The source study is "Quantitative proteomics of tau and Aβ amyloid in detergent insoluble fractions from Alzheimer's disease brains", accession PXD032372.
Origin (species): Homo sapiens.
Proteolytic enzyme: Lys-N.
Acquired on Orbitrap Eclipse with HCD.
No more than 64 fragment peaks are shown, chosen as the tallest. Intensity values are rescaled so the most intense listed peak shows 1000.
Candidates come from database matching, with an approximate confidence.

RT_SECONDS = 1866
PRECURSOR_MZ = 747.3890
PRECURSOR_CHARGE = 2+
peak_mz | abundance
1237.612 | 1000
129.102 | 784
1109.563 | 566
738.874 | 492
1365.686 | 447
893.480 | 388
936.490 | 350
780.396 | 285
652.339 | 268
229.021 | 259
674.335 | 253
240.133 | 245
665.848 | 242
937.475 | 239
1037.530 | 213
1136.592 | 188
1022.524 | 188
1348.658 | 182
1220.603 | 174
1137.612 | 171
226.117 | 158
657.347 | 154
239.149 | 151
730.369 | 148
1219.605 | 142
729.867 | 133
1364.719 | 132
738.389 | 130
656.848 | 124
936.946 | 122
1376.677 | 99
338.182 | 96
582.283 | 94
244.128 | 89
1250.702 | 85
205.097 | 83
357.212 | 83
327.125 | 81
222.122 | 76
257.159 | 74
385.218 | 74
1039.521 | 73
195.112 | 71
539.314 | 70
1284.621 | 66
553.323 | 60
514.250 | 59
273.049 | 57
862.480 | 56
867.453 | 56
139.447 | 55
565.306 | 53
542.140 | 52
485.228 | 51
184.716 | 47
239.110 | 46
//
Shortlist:
#1 KQQSELQSQVRY: very high
Calculated mass: 1492.7634 Da; Mass error: +0.0 ppm; Share of listed intensity explained: 55%; Bonds covered: 10 of 11; Organism: Homo sapiens
Annotation:
mz,ion
338.182,y2
565.306,y4
652.339,y5
780.396,y6
893.480,y7
1022.524,y8
1109.563,y9
1237.612,y10
1365.686,y11
257.159,b2
385.218,b3
656.848,b11^2+
1219.605,y10-18
1348.658,y11-17
674.335,y11-18^2+
239.149,b2-18
240.133,b2-17
1039.521,b9-18
738.389,precursor-18^2+
738.874,precursor-17^2+
657.347,b11^2+ M+1
1220.603,y10-18 M+1